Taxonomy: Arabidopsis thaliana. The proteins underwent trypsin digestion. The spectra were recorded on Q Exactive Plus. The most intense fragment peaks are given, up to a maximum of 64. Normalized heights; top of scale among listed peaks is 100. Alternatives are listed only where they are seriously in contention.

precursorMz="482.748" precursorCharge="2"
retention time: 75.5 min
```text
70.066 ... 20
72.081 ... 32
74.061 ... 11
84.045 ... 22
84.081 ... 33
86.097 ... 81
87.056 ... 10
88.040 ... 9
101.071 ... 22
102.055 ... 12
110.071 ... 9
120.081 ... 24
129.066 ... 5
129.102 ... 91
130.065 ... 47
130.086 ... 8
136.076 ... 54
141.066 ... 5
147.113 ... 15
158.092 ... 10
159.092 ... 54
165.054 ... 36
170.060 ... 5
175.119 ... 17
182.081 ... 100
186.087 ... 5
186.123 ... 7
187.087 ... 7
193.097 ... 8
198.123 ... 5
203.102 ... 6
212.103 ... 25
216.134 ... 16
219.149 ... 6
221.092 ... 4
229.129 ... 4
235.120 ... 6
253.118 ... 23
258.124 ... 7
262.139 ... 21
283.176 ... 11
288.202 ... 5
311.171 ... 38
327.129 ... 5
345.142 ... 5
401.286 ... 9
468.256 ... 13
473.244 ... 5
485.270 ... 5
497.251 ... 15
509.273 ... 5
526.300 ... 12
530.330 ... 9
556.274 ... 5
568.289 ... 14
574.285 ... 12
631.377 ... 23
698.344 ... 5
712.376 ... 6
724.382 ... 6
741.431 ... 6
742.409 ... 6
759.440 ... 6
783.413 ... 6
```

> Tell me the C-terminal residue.
Y = tyrosine.

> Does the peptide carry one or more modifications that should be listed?
No, none to report.

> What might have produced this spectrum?
SKPNVWAY
Match probability: 95%

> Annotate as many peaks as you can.
182.081 y1
159.092 Imm-W
136.076 Imm-Y
311.171 internal PNV
84.081 Imm-K-NH3
72.081 Imm-V
253.118 y2
70.066 Imm-P
216.134 b2
497.251 internal PNVW
568.289 internal PNVWA
526.300 b5
87.056 Imm-N
783.413 b7
712.376 b6
198.123 b2-H2O
509.273 b5-NH3

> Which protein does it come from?
Acetyl-CoA carboxylase 1 (ACC1, Q38970), residues 458 to 465 (not unique: other genes encoding it, 3).